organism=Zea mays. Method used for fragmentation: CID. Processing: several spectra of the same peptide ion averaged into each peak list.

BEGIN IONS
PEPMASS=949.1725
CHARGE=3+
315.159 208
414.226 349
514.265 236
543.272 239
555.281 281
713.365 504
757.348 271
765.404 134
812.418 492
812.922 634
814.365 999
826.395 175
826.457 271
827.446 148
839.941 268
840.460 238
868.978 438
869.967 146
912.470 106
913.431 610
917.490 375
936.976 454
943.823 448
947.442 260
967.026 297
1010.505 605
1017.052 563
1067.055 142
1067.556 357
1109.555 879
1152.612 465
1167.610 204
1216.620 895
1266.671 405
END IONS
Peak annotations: 814.365: y8 | 1216.620: y23^2 | 1109.555: y11 | 812.922: b15^2 M+1 | 913.431: y9 | 1010.505: y19^2 | 713.365: b7 | 812.418: b15^2 | 936.976: y18^2 | 868.978: b16^2 | 917.490: b17^2 | 1067.556: y20^2 M+1 | 414.226: b4 | 967.026: b18^2 | 555.281: y11^2 | 826.457: b8 | 757.348: y7 | 839.941: y16^2 | 543.272: b5 | 514.265: y5 | 315.159: b3 | 1167.610: b11 | 827.446: b8 M+1 | 1067.055: y20^2
Ranked matches:
* NSLVEGLLFGHPLVM[Oxidation]LPVVGDQGPNAR	confident
Formula: C127H205N35O37S; Explained intensity: 78%; Cleavages seen: 14 of 26; Order not shown by the fragments: N1-L3, G6-L7, G10-H11, P12-M15, D21-Q22, G23-R27